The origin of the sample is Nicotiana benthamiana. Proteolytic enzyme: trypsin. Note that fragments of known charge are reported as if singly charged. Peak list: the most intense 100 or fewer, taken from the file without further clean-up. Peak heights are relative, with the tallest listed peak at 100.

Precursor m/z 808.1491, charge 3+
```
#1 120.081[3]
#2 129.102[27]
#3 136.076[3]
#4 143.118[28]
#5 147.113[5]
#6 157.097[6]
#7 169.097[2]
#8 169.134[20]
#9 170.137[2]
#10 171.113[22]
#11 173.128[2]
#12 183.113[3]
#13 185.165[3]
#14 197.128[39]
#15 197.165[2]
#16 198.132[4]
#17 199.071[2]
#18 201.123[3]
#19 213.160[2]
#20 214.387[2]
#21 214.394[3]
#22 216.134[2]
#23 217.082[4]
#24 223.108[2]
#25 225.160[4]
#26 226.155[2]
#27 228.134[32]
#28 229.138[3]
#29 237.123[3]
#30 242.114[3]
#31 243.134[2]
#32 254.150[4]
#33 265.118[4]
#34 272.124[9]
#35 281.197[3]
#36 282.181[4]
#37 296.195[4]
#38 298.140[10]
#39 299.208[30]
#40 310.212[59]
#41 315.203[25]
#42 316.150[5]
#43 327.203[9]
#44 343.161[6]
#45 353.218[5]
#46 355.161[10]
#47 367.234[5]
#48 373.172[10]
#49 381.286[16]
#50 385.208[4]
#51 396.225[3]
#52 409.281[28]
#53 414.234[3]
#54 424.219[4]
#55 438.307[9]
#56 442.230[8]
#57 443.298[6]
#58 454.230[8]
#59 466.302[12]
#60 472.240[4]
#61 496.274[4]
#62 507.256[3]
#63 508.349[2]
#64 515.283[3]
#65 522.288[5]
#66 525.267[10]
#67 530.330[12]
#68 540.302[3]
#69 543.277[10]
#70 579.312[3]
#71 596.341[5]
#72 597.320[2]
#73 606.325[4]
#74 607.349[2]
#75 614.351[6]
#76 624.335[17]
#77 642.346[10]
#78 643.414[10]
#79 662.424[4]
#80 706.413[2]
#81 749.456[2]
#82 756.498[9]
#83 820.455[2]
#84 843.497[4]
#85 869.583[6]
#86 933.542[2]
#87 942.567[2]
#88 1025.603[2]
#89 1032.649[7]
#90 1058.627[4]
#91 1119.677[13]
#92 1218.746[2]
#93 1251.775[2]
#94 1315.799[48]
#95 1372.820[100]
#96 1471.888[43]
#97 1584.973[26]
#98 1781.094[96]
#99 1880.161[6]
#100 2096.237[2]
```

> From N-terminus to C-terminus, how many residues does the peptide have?
The peptide is 24 residues long.

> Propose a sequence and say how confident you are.
GLGVDTVPVLVGPVSYLLLSKPAK
ID confidence: confident, 99%

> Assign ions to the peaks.
- y1-H2O, 129.102
- imm. Y, 136.076
- a2, 143.118
- y1, 147.113
- GV internal, 157.097
- PA internal, 169.097
- VP-CO internal, 169.134
- VP-CO internal+i, 170.137
- b2, 171.113
- VL-CO internal, 185.165
- VP internal, 197.128
- VP internal+i, 198.132
- DT-H2O internal, 199.071
- y2-NH3, 201.123
- VL internal, 213.160
- SK internal, 216.134
- DT internal, 217.082
- KP internal, 226.155
- b3, 228.134
- b3+i, 229.138
- VGP internal, 254.150
- GVD internal, 272.124
- VPV internal, 296.195
- VDT-H2O internal, 298.140
- a4, 299.208
- PVL internal, 310.212
- y3, 315.203
- VDT internal, 316.150
- b4, 327.203
- VGPV internal, 353.218
- LVGP internal, 367.234
- GVDT internal, 373.172
- LGVD internal, 385.208
- VPVL internal, 409.281
- a5, 414.234
- b5-H2O, 424.219
- b5, 442.230
- y4, 443.298
- PVLVG internal, 466.302
- a6, 515.283
- b6-H2O, 525.267
- y5, 530.330
- b6, 543.277
- a7, 614.351
- b7-H2O, 624.335
- b7, 642.346
- y6, 643.414
- y7, 756.498
- b9-H2O, 820.455
- y8, 869.583
- b10-H2O, 933.542
- y9, 1032.649
- y10, 1119.677
- y11, 1218.746
- y12, 1315.799
- y13, 1372.820
- y14, 1471.888
- y15, 1584.973
- y17, 1781.094
- y18, 1880.161
- y20, 2096.237

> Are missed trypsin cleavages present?
No, none.

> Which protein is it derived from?
5-methyltetrahydropteroyltriglutamate--homocysteine S-methyltransferase (LOC104237549, A0A1U7XK88, Nicotiana sylvestris), residues 146 to 169; the same sequence is also encoded elsewhere (other genes: 1).

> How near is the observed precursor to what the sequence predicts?
Calc. m/z 808.1488, error +0.3 ppm.

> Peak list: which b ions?
b2, b3, b4, b5, b6 and b7.